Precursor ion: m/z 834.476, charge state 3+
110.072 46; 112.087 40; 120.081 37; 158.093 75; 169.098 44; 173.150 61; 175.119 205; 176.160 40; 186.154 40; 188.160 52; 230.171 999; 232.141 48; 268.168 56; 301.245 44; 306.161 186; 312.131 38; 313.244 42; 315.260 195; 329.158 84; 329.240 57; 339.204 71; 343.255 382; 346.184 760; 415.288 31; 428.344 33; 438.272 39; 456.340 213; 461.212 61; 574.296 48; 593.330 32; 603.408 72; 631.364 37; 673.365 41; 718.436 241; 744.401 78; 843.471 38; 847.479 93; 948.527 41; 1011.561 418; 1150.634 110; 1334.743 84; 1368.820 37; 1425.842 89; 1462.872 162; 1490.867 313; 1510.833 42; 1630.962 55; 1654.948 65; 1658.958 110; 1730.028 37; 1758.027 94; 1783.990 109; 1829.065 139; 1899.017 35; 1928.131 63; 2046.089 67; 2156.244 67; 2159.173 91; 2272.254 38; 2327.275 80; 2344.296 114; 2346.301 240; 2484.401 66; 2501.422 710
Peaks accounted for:
immonium R-NH3: 112.087
immonium F: 120.081
y1-NH3: 158.093
int(PA): 169.098
y1: 175.119
cleaved tag: 230.171
y2: 232.141
int(PAV): 268.168
a1: 315.260
y3-NH3: 329.158
int(PAVA): 339.204
b1: 343.255
y3: 346.184
int(GK(+229.16)): 415.288
a2: 428.344
int(PAVAV): 438.272
b2: 456.340
y4: 461.212
y5: 574.296
b3: 603.408
y6: 673.365
b4: 718.436
y7: 744.401
y8: 843.471
b5: 847.479
b6: 948.527
y10: 1011.561
y11: 1368.820
y12: 1425.842
a9: 1462.872
b9: 1490.867
a11: 1630.962
y14: 1654.948
b11: 1658.958
a12: 1730.028
b12: 1758.027
y15: 1783.990
b13: 1829.065
y16: 1899.017
b14: 1928.131
y17: 2046.089
b16: 2156.244
y18: 2159.173
prec: 2501.422
First choice: (+229.16)-LLFDETQGK(+229.16)PAVAVIDNGR [confident, 99%]
Mods: a TMT 6/10/11-plex tag on the N-terminus and a TMT 6/10/11-plex tag on K9
Formula: C106[13C]8H187N27[15N]2O33
Theoretical neutral mass: 2500.4055 Da
Bonds covered: 17 of 18
Protein's organism: Homo sapiens
Precursor neutral mass: 2500.406 Da

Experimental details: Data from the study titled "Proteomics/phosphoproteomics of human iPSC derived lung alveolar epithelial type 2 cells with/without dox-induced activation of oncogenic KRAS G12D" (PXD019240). This sample is of Homo sapiens origin. Experimental condition: strain: iPSC line with NKX2-1 GFP and SFTPC tdTomato reporters; material: iPSC-derived alveolar epithelial type 2 cells; genotype: doxycycline-inducible KRAS G12D in AAVS1; extract: whole proteome; tmt mix: doxycycline vs vehicle. Enzymatic digestion was performed using trypsin. MS used: Q Exactive HF-X. Where isotope peaks gave a fragment's charge, it was converted to its singly charged m/z.